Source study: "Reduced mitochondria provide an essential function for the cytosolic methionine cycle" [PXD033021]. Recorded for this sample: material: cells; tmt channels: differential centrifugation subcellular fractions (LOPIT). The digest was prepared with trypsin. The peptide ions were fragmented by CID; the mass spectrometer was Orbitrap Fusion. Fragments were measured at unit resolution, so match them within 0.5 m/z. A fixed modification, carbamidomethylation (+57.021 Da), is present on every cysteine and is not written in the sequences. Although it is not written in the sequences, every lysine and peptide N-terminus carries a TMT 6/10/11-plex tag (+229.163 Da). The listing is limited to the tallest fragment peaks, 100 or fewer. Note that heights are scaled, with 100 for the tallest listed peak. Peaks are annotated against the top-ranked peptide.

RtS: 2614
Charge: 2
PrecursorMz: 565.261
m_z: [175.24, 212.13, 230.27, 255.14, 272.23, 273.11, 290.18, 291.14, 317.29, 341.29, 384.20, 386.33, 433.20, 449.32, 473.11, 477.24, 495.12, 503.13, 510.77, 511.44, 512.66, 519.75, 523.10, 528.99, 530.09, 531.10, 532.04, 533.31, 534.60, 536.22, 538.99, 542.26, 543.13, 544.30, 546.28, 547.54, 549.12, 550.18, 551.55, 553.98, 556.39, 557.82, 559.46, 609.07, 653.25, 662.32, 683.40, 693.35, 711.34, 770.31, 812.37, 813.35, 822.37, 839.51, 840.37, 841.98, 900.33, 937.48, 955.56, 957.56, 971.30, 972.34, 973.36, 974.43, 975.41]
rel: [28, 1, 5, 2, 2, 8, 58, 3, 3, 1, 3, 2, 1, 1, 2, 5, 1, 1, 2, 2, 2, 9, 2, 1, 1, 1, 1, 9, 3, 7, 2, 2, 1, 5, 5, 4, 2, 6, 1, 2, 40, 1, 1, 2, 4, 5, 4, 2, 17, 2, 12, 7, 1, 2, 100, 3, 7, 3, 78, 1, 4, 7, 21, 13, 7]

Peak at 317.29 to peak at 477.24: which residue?
Peak-to-peak difference 159.95; matches cysteine (C) with carbamidomethylation, residue mass 160.03.

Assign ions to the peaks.
- y1, 175.24
- y2-H2O, 272.23
- y2-NH3, 273.11
- y2, 290.18
- b1, 317.29
- b2, 477.24
- a3, 536.22
- b3-H2O, 546.28
- prec-H2O++, 556.39
- y5, 653.25
- a4, 683.40
- b4-H2O, 693.35
- b4, 711.34
- a5, 812.37
- b5, 840.37
- b6-H2O, 937.48
- b6, 955.56

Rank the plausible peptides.
SCSFEDR
Reliability: 0.95

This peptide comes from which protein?
Uncharacterized protein (PAPYR_7965, A0ABQ8UBT2), residues 21 to 27.